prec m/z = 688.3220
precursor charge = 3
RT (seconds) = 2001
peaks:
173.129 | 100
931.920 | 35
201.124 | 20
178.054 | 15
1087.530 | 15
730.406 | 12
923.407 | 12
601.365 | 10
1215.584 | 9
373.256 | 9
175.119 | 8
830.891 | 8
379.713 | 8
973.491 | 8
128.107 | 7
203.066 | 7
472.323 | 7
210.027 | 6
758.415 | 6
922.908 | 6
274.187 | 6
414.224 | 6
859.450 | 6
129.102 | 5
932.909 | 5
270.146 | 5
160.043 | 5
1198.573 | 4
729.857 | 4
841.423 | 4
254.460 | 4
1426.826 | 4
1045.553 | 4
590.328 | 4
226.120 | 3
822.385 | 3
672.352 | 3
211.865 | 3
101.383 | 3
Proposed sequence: SISDSDDKQNNEEEVVVR (99%)
Modified residues: none; Error: -0.4 ppm; Matched intensity: 76%; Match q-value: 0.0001
Annotation: y1 at 175.119, y2 at 274.187, y3 at 373.256, y4 at 472.323, y5 at 601.365, y6 at 730.406, y7 at 859.450, y8 at 973.491, y9 at 1087.530, y10 at 1215.584, y11++ at 672.352, y12++ at 729.857, y14++ at 830.891, y16++ at 931.920, b2 at 201.124, y10-NH3 at 1198.573, y14-NH3++ at 822.385, y16-H2O++ at 922.908, y16-NH3++ at 923.407, b3-H2O at 270.146, a2 at 173.129, int SD at 203.066

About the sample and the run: Protease: trypsin. Acquisition: HCD on Q Exactive.